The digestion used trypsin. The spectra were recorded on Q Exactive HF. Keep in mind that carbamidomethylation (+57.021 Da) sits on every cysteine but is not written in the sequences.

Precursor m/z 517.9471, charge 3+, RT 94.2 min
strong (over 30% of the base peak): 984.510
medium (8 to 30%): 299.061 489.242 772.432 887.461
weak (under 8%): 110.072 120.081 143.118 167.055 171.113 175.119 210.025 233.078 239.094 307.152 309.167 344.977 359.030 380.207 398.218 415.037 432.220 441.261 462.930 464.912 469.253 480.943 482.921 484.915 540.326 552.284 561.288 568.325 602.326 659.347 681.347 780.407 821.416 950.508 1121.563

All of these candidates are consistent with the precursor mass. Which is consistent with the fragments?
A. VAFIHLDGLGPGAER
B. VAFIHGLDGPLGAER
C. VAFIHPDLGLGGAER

Final answer: C, VAFIHPDLGLGGAER.

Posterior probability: 99%
Peak assignments: [(110.072, "Imm-H"), (120.081, "Imm-F"), (143.118, "a2"), (171.113, "b2"), (175.119, "y1"), (398.218, "int. FIH"), (432.220, "y4"), (469.253, "int. AFIH"), (489.242, "y5"), (540.326, "a5"), (552.284, "y11-H2O++"), (561.288, "y11++"), (568.325, "b5"), (602.326, "y6"), (659.347, "y7"), (772.432, "y8"), (780.407, "b7"), (887.461, "y9"), (950.508, "b9"), (984.510, "y10"), (1121.563, "y11")]